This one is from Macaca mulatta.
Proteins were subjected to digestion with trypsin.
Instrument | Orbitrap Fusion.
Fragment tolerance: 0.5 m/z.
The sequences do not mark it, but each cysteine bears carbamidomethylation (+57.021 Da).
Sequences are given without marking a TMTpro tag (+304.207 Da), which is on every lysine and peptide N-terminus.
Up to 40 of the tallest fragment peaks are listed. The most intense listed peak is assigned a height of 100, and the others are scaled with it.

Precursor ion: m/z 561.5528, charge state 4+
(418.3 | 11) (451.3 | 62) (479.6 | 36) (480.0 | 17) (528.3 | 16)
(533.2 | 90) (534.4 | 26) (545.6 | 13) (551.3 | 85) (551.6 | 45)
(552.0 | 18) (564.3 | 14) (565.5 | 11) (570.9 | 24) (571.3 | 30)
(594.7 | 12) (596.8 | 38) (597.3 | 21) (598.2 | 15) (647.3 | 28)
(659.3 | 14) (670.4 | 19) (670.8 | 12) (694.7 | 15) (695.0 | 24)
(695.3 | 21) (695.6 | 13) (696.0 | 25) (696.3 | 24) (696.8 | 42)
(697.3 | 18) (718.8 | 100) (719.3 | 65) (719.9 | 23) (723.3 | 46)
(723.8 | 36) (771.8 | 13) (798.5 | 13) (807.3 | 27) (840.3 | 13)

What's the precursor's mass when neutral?
2242.182 Da, which is the difference m/z − 1.00728 multiplied by 4.

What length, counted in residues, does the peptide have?
Residue count: 13.

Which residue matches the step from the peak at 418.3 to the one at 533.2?
The gap comes to 114.9. The residue that fits is aspartate (D), residue mass 115.0.

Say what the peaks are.
451.3 = y1, 564.3 = y2, 798.5 = y4, 528.3 = y6^2+, 596.8 = y7^2+, 670.4 = y8^2+, 718.8 = y9^2+, 479.6 = y9^3+, 418.3 = b1, 533.2 = b2, 647.3 = b3, 807.3 = b4, 594.7 = b7^2+, 659.3 = b8^2+, 723.3 = b9^2+, 771.8 = b10^2+, 840.3 = b11^2+

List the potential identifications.
LDNCPFHEQPHLK [99%]

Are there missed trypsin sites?
It has none.